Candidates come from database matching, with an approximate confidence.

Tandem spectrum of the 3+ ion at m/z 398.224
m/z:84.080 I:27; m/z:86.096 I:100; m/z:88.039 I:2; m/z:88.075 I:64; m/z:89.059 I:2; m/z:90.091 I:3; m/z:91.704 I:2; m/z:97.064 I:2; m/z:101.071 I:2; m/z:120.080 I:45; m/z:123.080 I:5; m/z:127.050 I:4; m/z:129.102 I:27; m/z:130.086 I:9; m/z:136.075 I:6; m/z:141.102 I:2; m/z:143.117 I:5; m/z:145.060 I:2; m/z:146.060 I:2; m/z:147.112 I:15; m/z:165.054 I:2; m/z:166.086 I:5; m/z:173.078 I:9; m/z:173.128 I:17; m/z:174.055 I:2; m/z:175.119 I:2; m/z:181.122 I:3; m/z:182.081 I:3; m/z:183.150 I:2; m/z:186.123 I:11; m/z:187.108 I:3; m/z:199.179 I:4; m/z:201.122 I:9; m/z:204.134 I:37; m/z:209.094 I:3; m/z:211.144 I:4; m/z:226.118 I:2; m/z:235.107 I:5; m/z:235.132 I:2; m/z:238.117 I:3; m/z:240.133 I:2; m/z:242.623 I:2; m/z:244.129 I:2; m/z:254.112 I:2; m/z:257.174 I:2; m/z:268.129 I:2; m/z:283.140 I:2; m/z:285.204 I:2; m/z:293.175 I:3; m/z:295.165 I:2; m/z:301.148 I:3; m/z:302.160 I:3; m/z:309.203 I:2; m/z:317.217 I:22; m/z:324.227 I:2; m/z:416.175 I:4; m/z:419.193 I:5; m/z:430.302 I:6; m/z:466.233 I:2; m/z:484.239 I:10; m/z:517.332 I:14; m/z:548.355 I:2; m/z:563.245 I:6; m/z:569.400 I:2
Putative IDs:
  (cam)-DKDFLSLIGK	0.70
Neutral mass: 1191.650 Da
Identified fragments:
  147.112 y1
  204.134 y2
  317.217 y3
  430.302 y4
  517.332 y5
  301.148 b2
  416.175 b3
  563.245 b4
  129.102 y1-H2O
  130.086 y1-NH3
  186.123 y2-H2O
  187.108 y2-NH3
  283.140 b2-H2O
  145.060 a1
  173.128 internal LS-CO
  201.122 internal LS
  244.129 internal KD
  84.080 K-NH3 immonium
  86.096 L/I immonium
  88.039 D immonium
  120.080 F immonium

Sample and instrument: The proteins were cleaved with trypsin. Acquired with HCD fragmentation.